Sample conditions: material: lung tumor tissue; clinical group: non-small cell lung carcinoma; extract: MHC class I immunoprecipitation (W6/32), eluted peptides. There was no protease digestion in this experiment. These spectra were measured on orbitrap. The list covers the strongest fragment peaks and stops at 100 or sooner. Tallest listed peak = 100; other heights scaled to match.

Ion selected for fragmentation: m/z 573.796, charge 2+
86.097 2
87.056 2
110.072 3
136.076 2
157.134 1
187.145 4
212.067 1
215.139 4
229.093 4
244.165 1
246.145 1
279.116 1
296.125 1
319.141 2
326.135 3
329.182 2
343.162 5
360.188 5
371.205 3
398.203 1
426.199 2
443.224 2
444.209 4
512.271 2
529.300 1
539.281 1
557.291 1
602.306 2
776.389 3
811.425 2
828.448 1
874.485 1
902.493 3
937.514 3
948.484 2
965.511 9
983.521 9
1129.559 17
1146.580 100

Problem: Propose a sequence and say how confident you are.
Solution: RVDGRMLHY - near certain, 99%

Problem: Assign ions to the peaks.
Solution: 319.141 y2 | 360.188 y5++ | 776.389 y6 | 371.205 b3 | 828.448 b7 | 965.511 b8 | 811.425 b7-NH3 | 948.484 b8-NH3 | 937.514 a8 | 1146.580 precursor | 86.097 imm. L/I | 110.072 imm. H | 136.076 imm. Y

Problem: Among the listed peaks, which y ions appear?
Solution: y2, y5 and y6.